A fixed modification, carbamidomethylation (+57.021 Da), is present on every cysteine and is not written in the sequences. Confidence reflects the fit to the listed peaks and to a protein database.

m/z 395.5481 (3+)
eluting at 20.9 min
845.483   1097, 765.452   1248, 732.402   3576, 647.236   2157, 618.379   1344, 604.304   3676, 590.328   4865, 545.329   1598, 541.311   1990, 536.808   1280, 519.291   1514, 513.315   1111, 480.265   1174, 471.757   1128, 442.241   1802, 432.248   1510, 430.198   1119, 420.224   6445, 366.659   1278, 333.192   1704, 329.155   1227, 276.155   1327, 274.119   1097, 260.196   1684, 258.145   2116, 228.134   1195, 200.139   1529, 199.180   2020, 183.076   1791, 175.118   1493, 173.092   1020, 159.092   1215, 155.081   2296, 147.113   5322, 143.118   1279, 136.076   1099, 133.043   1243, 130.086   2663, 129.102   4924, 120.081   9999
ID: FGTNFTKLEK (prob. 99%)
PTMs: none
Precursor error: -1.1 ppm
Bond coverage: 5 of 9
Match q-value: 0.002
From protein: Thioredoxin domain-containing protein 9 (TXNDC9, O14530)
Location: 202-211
Protein's organism: Homo sapiens
Neutral mass: 1183.622 Da
Order not fixed by the main ion series: G2-N4, T6-L8
Identified fragments: 120.081: immonium F, 129.102: y1-H2O, 130.086: y1-NH3, 147.113: y1, 258.145: y2-H2O, 276.155: y2, 519.291: y9++, 618.379: y5, 765.452: y6

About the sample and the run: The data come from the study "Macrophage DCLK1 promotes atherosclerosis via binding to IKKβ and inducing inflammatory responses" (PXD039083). The material is from Homo sapiens. Experimental condition: strain: HEK293T; material: cell lysate immunoprecipitate; genotype: Flag-DCLK1 overexpression; extract: co-immunoprecipitation. Digestion was done with trypsin. Instrument and fragmentation method: Q Exactive Plus, HCD.